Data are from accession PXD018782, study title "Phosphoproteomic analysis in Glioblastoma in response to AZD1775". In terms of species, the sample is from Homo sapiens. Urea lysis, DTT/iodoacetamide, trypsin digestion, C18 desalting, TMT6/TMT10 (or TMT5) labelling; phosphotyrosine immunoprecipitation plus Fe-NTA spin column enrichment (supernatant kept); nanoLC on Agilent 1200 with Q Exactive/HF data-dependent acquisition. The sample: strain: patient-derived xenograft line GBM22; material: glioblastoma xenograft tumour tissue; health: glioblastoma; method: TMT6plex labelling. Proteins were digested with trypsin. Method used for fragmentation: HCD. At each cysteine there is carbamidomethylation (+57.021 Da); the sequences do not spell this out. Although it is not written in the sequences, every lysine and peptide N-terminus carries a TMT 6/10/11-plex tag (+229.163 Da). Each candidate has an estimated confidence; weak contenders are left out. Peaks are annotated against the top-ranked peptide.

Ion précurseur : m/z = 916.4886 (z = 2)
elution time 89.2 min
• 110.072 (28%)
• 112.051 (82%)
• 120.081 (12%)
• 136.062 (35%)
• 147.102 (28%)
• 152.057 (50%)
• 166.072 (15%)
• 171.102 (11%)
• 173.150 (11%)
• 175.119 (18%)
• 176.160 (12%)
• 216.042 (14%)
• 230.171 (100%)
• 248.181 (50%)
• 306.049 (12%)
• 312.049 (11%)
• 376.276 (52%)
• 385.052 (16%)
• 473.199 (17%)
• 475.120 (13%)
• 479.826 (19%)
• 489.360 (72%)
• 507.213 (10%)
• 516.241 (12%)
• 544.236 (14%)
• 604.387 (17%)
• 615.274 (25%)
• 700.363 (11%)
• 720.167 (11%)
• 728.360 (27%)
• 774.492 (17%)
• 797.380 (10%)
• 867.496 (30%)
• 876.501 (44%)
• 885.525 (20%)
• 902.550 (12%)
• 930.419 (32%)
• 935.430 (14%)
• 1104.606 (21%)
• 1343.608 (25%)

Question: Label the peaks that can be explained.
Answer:
mz,ion
216.042,imm(Y(ph))
230.171,whole tag
376.276,y1
473.199,b1
489.360,y2
516.241,a2
544.236,b2
604.387,y3
615.274,b3
700.363,a4
728.360,b4
774.492,y5
797.380,b5-H2O
867.496,precursor-H3PO4^2+
885.525,y6-NH3
902.550,y6
930.419,b6
1104.606,y8
1343.608,b10

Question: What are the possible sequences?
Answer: Y[Phospho]AALSDQGLDIK
Match confidence: very strong, 99%